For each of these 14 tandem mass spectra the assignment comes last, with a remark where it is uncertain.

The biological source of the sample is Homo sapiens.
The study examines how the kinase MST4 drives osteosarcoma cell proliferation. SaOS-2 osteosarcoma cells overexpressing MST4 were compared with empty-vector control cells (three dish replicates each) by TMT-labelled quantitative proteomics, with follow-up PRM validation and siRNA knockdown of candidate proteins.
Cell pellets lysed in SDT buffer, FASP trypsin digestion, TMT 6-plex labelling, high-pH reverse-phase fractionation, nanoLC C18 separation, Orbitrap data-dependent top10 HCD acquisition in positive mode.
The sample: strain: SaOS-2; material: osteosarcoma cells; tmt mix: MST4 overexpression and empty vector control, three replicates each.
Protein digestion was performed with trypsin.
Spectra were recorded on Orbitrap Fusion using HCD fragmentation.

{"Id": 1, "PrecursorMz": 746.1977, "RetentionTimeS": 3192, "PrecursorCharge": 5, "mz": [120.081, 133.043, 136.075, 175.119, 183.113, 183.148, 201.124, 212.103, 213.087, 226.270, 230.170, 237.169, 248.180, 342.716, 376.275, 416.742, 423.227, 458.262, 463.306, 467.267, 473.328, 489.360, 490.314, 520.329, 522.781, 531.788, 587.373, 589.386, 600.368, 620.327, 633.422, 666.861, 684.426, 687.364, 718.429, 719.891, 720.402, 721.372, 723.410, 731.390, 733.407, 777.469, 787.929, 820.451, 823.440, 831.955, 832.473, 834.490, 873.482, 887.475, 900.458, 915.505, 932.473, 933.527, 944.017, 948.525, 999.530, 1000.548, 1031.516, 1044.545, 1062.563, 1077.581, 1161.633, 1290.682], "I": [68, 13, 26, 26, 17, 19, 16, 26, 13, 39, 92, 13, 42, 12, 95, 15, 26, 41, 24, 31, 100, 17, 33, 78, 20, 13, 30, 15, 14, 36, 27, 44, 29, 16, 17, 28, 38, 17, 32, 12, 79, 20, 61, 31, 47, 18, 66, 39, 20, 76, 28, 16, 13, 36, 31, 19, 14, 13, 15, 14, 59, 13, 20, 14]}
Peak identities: y1 = 376.275, y2 = 473.328, y2²⁺ = 237.169, y3 = 587.373, y4 = 684.426, y4²⁺ = 342.716, y12²⁺ = 719.891, b7²⁺ = 666.861, b8²⁺ = 723.410, b9²⁺ = 787.929, b10²⁺ = 823.440, b11²⁺ = 887.475, b12²⁺ = 944.017, b13²⁺ = 1000.548, y8-NH3 = 999.530, PPIN[+0.9840] internal = 423.227, Imm-F = 120.081, Imm-C(cam) = 133.043, intact tag = 230.170
Proposed peptide: [+229.1629]-FEK[+229.1629]PENEIEAQLIC[+57.0215]EPPIN[+0.9840]GSSTPNPK[+229.1629] - 60% / [+229.1629]-FEK[+229.1629]PENEIEAQLIC[+57.0215]EPPINGSSTPNPK[+229.1629] picked at isotope +1 - 30%
Neutral mass: 3725.952 Da

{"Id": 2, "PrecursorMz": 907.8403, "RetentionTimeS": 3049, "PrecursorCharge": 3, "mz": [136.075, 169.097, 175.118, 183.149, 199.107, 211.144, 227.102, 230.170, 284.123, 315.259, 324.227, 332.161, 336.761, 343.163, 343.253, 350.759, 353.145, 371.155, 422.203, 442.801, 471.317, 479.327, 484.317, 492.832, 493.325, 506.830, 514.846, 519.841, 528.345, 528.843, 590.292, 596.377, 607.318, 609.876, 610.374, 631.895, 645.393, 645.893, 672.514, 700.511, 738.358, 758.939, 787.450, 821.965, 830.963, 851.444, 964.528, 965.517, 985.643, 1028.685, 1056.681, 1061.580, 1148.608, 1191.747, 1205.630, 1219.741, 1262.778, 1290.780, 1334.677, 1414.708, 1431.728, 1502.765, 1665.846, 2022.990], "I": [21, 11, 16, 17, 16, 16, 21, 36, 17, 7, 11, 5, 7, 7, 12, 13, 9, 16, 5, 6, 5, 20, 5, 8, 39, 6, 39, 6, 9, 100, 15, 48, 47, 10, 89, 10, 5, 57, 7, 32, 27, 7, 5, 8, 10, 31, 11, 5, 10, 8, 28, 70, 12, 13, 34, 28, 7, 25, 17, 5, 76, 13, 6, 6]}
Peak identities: y1 = 175.118, y5 = 607.318, y6 = 738.358, y7 = 851.444, y8 = 964.528, y9 = 1061.580, y10 = 1148.608, y11 = 1205.630, y12 = 1334.677, y13 = 1431.728, y14 = 1502.765, b1 = 343.253, b2 = 700.511, b2²⁺ = 350.759, b4²⁺ = 442.801, b5 = 985.643, b5²⁺ = 493.325, b6 = 1056.681, b6²⁺ = 528.843, b7 = 1219.741, b7²⁺ = 610.374, b8 = 1290.780, b8²⁺ = 645.893, b10²⁺ = 758.939, b11²⁺ = 787.450, b12²⁺ = 830.963, y3-NH3 = 422.203, y5-NH3 = 590.292, y13-NH3 = 1414.708, b5-H2O²⁺ = 484.317, b6-H2O²⁺ = 519.841, b12-H2O²⁺ = 821.965, a1 = 315.259, a2 = 672.514, a6 = 1028.685, a7 = 1191.747, a8 = 1262.778, AP internal = 169.097, PI-CO internal = 183.149, PE-CO internal = 199.107, PI internal = 211.144, PE internal = 227.102, PEG internal = 284.123, PIL internal = 324.227, YAP internal = 332.161, PEGS internal = 371.155, Imm-Y = 136.075, intact tag = 230.170
Proposed peptide: [+229.1629]-LK[+229.1629]PSTAYAPEGSPILMPAYTR - 99%
Precursor mass error: +0.5 ppm; Share of listed intensity explained: 85%; Cleavages seen: 16 of 20; Neutral mass: 2720.499 Da

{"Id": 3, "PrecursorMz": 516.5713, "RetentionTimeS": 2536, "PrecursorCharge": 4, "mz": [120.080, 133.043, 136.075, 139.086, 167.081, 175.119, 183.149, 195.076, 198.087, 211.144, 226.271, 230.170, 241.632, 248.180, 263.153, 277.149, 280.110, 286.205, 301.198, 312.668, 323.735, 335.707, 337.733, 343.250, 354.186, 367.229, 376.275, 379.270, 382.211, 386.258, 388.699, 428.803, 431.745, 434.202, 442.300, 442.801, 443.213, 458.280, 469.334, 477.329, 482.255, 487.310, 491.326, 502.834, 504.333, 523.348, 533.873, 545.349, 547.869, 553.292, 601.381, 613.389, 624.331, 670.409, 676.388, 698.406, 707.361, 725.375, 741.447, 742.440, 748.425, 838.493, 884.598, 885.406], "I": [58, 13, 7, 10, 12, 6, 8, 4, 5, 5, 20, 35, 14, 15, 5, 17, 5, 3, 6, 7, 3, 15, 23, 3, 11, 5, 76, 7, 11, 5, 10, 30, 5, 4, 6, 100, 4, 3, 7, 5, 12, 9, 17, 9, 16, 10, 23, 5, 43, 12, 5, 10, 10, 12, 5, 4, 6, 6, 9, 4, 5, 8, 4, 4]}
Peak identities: y1 = 376.275, y2 = 504.333, y3 = 601.381, y3²⁺ = 301.198, y4 = 670.409, y4²⁺ = 335.707, y5 = 741.447, y6 = 838.493, b2²⁺ = 337.733, b3²⁺ = 386.258, b4 = 884.598, b4²⁺ = 442.801, b5²⁺ = 491.326, b6²⁺ = 547.869, b7²⁺ = 613.389, y2-NH3 = 487.310, S[-18.0106]P-CO internal = 139.086, S[-18.0106]P internal = 167.081, PI-CO internal = 183.149, PI internal = 211.144, intact tag = 230.170
Proposed peptide: [+229.1629]-SK[+229.1629]PIPIMPAS[-18.0106]PQK[+229.1629] - 90%
Precursor mass error: -1.0 ppm; Share of listed intensity explained: 51%; Cleavages seen: 11 of 12; Neutral mass: 2062.256 Da

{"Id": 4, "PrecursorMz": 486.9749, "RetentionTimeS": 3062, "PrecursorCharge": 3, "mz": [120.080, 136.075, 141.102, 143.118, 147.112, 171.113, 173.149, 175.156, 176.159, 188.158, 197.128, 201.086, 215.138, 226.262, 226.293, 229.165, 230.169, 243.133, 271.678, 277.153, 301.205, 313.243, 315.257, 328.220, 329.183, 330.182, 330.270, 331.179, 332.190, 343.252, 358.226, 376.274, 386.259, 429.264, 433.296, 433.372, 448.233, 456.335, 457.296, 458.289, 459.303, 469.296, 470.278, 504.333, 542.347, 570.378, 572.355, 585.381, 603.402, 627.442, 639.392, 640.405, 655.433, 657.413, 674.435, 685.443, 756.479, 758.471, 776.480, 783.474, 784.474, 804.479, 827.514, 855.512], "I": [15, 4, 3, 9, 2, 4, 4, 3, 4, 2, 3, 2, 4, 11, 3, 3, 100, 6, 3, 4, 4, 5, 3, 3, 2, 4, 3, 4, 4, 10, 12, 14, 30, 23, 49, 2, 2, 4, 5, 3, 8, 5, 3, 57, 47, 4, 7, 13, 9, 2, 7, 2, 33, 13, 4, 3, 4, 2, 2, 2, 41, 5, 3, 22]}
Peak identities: y1 = 376.274, y2 = 433.296, y3 = 504.333, y4 = 603.402, y5 = 674.435, b1 = 358.226, b2 = 429.264, b3 = 542.347, b4 = 655.433, b5 = 784.474, b6 = 855.512, y5-NH3 = 657.413, a4 = 627.442, a5 = 756.479, a6 = 827.514, AV-CO internal = 143.118, AV internal = 171.113, EA internal = 201.086, LE-CO internal = 215.138, LE internal = 243.133, intact tag = 230.169
Proposed peptide: [+229.1629]-QALLEAVAGK[+229.1629] picked at isotope +1 - 99%
Share of listed intensity explained: 68%; Cleavages seen: 9 of 9; Neutral mass: 1457.903 Da (M+1 peak)

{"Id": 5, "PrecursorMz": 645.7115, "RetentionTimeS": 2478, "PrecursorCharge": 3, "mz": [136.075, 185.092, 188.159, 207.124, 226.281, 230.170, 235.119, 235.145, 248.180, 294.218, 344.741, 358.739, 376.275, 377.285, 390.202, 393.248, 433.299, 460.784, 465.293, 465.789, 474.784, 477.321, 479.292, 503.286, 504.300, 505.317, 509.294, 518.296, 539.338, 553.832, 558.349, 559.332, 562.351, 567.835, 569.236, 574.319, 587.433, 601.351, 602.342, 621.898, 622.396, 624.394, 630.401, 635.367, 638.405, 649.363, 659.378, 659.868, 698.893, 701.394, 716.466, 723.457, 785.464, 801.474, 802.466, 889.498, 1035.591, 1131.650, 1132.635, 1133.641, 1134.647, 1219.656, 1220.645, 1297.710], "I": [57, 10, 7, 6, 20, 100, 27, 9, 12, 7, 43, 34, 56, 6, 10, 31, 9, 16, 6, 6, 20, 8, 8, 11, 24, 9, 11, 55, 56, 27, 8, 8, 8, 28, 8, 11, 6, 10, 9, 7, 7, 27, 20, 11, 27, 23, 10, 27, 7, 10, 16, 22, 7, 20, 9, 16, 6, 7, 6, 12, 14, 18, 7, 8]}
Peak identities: y1 = 376.275, y2 = 539.338, y3 = 638.405, y4 = 801.474, y8 = 1219.656, b1 = 587.433, b1²⁺ = 294.218, b2 = 716.466, b2²⁺ = 358.739, b3²⁺ = 393.248, b4²⁺ = 474.784, b5 = 1035.591, b5²⁺ = 518.296, b6 = 1134.647, b6²⁺ = 567.835, b7 = 1297.710, b7²⁺ = 649.363, b8²⁺ = 698.893, y7-H2O = 1132.635, b5-H2O²⁺ = 509.294, Imm-Y = 136.075, intact tag = 230.170
Proposed peptide: [+229.1629]-K[+229.1629]ES[-18.0106]YSVYVYK[+229.1629] - 90%
Precursor mass error: +0.3 ppm; Share of listed intensity explained: 53%; Cleavages seen: 9 of 9; Neutral mass: 1934.113 Da

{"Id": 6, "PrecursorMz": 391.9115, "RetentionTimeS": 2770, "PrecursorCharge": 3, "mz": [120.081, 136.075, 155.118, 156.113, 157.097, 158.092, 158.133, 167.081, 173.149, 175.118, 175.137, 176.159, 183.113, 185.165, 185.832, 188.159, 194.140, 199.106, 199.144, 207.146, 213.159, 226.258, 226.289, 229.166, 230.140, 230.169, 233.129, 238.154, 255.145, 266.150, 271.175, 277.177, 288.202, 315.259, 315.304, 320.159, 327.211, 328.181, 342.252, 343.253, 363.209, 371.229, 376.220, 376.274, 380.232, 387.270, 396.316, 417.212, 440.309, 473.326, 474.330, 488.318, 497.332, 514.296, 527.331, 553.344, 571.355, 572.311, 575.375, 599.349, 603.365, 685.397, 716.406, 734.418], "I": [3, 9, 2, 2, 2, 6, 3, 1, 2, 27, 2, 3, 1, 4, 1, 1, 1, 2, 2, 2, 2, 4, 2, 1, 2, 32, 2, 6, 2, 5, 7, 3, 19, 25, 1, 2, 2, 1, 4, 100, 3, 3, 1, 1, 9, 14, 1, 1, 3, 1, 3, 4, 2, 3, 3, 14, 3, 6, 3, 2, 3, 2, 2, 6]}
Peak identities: y1 = 175.118, y2 = 288.202, y3 = 387.270, y3²⁺ = 194.140, y4 = 488.318, y5 = 571.355, y6 = 734.418, b1 = 343.253, b2 = 440.309, b3 = 603.365, y1-NH3 = 158.092, y2-NH3 = 271.175, y5-H2O = 553.344, y5-H2O²⁺ = 277.177, y6-H2O = 716.406, a1 = 315.259, a3 = 575.375, VL-CO internal = 185.165, VL internal = 213.159, Imm-Y = 136.075, intact tag = 230.169
Proposed peptide: [+229.1629]-IPYT[-18.0106]TVLR - 85% / [+229.1629]-IPYTT[-18.0106]VLR - 5%
Precursor mass error: +0.5 ppm; Share of listed intensity explained: 74%; Cleavages seen: 7 of 7; Neutral mass: 1172.713 Da

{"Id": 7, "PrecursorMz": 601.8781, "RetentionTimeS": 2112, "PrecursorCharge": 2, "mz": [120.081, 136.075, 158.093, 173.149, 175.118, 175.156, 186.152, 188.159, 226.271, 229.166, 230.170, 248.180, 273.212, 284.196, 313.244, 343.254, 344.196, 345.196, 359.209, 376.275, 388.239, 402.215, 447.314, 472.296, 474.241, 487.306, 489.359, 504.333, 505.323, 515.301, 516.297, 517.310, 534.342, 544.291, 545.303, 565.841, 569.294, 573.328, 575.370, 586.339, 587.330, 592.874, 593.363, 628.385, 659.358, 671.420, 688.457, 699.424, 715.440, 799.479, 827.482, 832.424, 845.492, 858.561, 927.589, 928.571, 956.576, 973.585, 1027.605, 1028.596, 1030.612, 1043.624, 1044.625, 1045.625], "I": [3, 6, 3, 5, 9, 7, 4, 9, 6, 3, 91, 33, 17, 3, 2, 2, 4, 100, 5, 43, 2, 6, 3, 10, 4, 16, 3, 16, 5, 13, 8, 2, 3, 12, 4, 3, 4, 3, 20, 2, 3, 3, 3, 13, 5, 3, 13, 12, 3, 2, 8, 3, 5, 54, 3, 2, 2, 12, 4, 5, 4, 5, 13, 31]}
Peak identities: y1 = 376.275, y2 = 504.333, y3 = 575.370, y4 = 688.457, y6 = 858.561, b1 = 345.196, b2 = 402.215, b3 = 515.301, b4 = 628.385, b5 = 699.424, b6 = 827.482, a3 = 487.306, precursor-H2O²⁺ = 592.874, precursor-NH3²⁺ = 593.363, GIL internal = 284.196, intact tag = 230.170
Proposed peptide: [+229.1629]-N[+0.9840]GILAQK[+229.1629] - 99%
Precursor mass error: -1.6 ppm; Share of listed intensity explained: 59%; Cleavages seen: 6 of 6; Neutral mass: 1201.742 Da

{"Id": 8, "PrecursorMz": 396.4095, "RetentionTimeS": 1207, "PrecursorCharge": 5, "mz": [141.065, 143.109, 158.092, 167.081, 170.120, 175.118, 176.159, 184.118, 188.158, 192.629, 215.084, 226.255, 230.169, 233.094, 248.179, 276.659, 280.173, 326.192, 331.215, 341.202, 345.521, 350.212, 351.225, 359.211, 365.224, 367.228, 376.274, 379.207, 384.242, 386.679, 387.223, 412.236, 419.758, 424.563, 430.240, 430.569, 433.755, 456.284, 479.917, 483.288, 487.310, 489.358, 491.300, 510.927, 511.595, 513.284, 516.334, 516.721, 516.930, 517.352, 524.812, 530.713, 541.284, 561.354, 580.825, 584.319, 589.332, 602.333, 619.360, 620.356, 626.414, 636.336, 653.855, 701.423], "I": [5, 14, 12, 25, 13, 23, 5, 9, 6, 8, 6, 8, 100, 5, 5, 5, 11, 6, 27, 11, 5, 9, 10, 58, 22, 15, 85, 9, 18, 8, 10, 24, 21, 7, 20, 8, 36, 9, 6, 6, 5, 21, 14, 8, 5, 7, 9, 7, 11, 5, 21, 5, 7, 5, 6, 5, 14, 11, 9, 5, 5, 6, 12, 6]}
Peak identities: y1 = 376.274, y2 = 489.358, y3 = 626.414, y5²⁺ = 456.284, y6²⁺ = 524.812, y6³⁺ = 350.212, y7²⁺ = 589.332, y8²⁺ = 653.855, y9³⁺ = 479.917, y10³⁺ = 516.930, b1 = 359.211, b3 = 541.284, y7-NH3²⁺ = 580.825, b2-H2O = 412.236, a1 = 331.215, a3 = 513.284, intact tag = 230.169
Proposed peptide: [+229.1629]-EAE[-18.0106]MEEHREHIK[+229.1629] - 50% / [+229.1629]-E[-18.0106]AEMEEHREHIK[+229.1629] - 35%
Neutral mass: 1977.011 Da

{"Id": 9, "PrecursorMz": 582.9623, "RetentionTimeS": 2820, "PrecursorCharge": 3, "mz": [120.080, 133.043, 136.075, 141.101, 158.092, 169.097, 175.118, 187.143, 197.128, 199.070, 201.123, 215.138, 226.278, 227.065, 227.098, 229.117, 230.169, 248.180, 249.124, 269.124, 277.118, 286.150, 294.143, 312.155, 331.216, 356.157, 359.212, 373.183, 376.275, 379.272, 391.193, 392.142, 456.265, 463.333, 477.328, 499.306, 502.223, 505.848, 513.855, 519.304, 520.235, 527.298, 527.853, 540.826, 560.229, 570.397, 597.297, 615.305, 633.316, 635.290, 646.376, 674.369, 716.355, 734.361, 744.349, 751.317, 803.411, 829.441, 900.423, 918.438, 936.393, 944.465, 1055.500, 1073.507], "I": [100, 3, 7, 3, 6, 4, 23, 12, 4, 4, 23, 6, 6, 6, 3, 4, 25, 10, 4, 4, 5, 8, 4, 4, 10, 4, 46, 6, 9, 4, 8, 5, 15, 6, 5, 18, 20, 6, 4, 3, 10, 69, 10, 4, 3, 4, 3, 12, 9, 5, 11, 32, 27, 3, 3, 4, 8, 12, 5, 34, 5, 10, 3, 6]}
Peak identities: y1 = 175.118, y2 = 286.150, y3 = 373.183, y4 = 502.223, y5 = 615.305, y6 = 716.355, y7 = 829.441, y8 = 944.465, y9 = 1073.507, b1 = 359.212, b2 = 456.265, b3 = 527.298, b4 = 674.369, b5 = 803.411, b6 = 918.438, y1-NH3 = 158.092, y2-NH3 = 269.124, y3-NH3 = 356.157, y5-H2O = 597.297, y9-H2O = 1055.500, b6-H2O = 900.423, a1 = 331.216, a3 = 499.306, a4 = 646.376, PA-CO internal = 141.101, PA internal = 169.097, IT-CO internal = 187.143, IT-H2O internal = 197.128, SE[-18.0106] internal = 199.070, DI-CO internal = 201.123, IT internal = 215.138, DI internal = 229.117, FE-CO internal = 249.124, FE internal = 277.118, FED internal = 392.142, Imm-F = 120.080, intact tag = 230.169
Proposed peptide: [+229.1629]-EPAFEDITLESE[-18.0106]R - 75% / [+229.1629]-EPAFEDITLES[-18.0106]ER - 5% / [+229.1629]-EPAFEDIT[-18.0106]LESER - 5%
Neutral mass: 1745.865 Da

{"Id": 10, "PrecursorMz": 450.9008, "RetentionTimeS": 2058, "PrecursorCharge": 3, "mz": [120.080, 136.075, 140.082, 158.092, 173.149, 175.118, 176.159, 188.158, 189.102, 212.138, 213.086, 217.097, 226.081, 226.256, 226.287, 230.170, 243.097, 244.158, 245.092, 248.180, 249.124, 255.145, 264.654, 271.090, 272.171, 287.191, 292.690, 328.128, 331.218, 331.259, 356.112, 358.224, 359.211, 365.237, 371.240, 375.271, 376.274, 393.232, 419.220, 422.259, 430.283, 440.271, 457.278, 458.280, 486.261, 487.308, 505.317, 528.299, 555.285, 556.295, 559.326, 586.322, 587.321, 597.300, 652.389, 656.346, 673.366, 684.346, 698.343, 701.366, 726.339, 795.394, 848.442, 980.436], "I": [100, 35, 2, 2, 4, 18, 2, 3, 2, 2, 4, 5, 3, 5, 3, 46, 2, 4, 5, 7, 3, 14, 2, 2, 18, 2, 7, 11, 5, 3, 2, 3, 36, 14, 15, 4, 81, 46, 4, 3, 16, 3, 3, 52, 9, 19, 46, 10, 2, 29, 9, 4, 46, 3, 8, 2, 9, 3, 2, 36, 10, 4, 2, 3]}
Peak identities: y1 = 175.118, y2 = 272.171, y3 = 371.240, y4 = 486.261, y6 = 698.343, y7 = 795.394, b1 = 393.232, b2 = 556.295, y1-NH3 = 158.092, y2-NH3 = 255.145, y5-H2O = 597.300, a1 = 365.237, a2 = 528.299, Imm-Y = 136.075, intact tag = 230.170
Proposed peptide: [+229.1629]-YYPT[-18.0106]EDVPR - 60% / [+229.1629]-YYPTE[-18.0106]DVPR - 25%
Neutral mass: 1349.681 Da

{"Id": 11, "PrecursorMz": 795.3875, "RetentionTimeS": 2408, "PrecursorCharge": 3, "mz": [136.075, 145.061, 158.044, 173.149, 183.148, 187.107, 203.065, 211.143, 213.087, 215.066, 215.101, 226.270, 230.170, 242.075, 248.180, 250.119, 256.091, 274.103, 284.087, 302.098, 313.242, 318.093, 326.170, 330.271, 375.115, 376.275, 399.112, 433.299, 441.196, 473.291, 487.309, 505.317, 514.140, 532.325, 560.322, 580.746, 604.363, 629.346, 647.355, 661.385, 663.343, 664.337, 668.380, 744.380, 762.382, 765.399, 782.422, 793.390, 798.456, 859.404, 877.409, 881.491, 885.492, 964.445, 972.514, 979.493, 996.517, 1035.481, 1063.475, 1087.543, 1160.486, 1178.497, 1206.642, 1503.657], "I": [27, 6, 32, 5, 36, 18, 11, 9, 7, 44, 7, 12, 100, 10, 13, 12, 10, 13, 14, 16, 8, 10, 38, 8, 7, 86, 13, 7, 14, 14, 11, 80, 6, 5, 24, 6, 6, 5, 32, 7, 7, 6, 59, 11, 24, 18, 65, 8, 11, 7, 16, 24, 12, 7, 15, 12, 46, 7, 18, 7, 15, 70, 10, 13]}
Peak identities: y1 = 376.275, y2 = 505.317, y3 = 668.380, y4 = 782.422, y5 = 881.491, y6 = 996.517, b8 = 1063.475, b9 = 1178.497, b12 = 1503.657, y2-H2O = 487.309, y4-NH3 = 765.399, y6-NH3 = 979.493, b9-H2O = 1160.486, b9-H2O²⁺ = 580.746, a8 = 1035.481, GS internal = 145.061, PI-CO internal = 183.148, DV-CO internal = 187.107, SD internal = 203.065, PI internal = 211.143, DP internal = 213.087, DV internal = 215.101, SDD internal = 318.093, DPI internal = 326.170, GSDD internal = 375.115, K[+100.0160]DP internal = 441.196, Imm-Y = 136.075, intact tag = 230.170
Proposed peptide: [+229.1629]-GGSDDSSK[+100.0160]DPIDVNYEK[+229.1629] - 85%
Precursor mass error: -1.1 ppm; Share of listed intensity explained: 64%; Cleavages seen: 8 of 16; Neutral mass: 2383.141 Da

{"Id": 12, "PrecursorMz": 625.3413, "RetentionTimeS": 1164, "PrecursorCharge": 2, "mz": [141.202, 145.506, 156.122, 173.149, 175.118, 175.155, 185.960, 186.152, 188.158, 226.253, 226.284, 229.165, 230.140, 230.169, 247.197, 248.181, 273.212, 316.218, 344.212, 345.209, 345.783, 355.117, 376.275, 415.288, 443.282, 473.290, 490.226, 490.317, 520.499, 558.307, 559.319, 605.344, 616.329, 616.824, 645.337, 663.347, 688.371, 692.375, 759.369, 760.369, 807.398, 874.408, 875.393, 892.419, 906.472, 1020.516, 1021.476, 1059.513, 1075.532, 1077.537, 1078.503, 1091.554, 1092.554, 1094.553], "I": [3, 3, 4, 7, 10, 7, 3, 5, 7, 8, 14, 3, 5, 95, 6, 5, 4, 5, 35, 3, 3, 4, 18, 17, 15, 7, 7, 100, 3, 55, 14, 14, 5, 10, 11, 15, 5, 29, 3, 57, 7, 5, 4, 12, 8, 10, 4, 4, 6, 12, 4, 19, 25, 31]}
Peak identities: y1 = 376.275, y2 = 490.317, y3 = 605.344, y4 = 692.375, y5 = 807.398, y6 = 906.472, b1 = 344.212, b2 = 443.282, b3 = 558.307, b4 = 645.337, b5 = 760.369, b6 = 874.408, y2-NH3 = 473.290, a1 = 316.218, a2 = 415.288, precursor-NH3²⁺ = 616.824, intact tag = 230.169
Proposed peptide: [+229.1629]-NVDSN[+0.9840]NK[+229.1629] - 99%
Precursor mass error: -2.8 ppm; Share of listed intensity explained: 63%; Cleavages seen: 6 of 6; Neutral mass: 1248.668 Da

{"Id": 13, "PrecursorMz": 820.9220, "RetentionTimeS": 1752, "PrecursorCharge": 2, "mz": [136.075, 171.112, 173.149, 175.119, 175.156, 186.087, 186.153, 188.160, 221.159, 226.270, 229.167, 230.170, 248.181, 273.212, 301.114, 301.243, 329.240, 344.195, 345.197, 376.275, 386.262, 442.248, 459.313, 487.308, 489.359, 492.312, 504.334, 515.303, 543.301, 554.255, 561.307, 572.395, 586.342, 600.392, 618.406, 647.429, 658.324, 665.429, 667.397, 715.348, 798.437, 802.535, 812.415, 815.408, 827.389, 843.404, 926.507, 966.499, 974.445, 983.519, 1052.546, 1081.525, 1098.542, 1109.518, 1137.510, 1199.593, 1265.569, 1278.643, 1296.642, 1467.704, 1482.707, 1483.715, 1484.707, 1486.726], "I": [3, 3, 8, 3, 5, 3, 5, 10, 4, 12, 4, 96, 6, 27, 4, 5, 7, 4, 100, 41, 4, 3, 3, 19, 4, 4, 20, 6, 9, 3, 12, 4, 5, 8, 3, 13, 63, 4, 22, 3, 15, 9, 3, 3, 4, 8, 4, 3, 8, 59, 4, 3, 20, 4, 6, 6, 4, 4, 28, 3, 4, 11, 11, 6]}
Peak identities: y1 = 376.275, y2 = 504.334, y3 = 667.397, y4 = 798.437, y6 = 983.519, y7 = 1098.542, y8 = 1199.593, y9 = 1296.642, b1 = 345.197, b2 = 442.248, b3 = 543.301, b4 = 658.324, b5 = 715.348, b6 = 843.404, b7 = 974.445, b8 = 1137.510, b9 = 1265.569, y2-NH3 = 487.308, y6-NH3 = 966.499, y7-NH3 = 1081.525, y9-H2O = 1278.643, a3 = 515.303, a6 = 815.408, a8 = 1109.518, precursor-NH3²⁺ = 812.415, GQ internal = 186.087, N[+0.9840]GQ internal = 301.114, Imm-Y = 136.075, intact tag = 230.170
Proposed peptide: [+229.1629]-DPTN[+0.9840]GQMYQK[+229.1629] - 99%
Precursor mass error: +0.8 ppm; Share of listed intensity explained: 71%; Cleavages seen: 9 of 9; Neutral mass: 1639.829 Da

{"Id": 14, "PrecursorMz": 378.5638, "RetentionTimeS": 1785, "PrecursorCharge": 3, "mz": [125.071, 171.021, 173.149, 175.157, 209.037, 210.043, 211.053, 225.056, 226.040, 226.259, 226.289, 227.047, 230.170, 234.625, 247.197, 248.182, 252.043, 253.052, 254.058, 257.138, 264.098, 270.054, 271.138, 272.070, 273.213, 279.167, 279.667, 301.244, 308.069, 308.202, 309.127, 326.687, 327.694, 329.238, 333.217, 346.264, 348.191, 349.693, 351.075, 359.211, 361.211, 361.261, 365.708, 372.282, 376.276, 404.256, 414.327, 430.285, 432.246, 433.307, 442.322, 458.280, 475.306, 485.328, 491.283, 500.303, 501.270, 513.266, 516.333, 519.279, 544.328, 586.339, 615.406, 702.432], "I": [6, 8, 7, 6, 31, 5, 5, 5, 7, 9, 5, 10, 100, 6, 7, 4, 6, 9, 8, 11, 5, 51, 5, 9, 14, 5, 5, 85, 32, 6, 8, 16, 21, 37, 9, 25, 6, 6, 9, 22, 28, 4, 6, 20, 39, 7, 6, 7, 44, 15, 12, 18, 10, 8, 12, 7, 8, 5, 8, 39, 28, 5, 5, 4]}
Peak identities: y1 = 376.276, y3 = 516.333, y4 = 615.406, y4²⁺ = 308.202, y5 = 702.432, b1 = 361.211, b2 = 432.246, b3 = 519.279, b3-H2O = 501.270, a1 = 333.217, a2 = 404.256, a3 = 491.283, intact tag = 230.170
Proposed peptide: [+229.1629]-MASVT[-18.0106]GK[+229.1629] - 85%
Precursor mass error: +1.4 ppm; Share of listed intensity explained: 32%; Cleavages seen: 5 of 6; Neutral mass: 1132.670 Da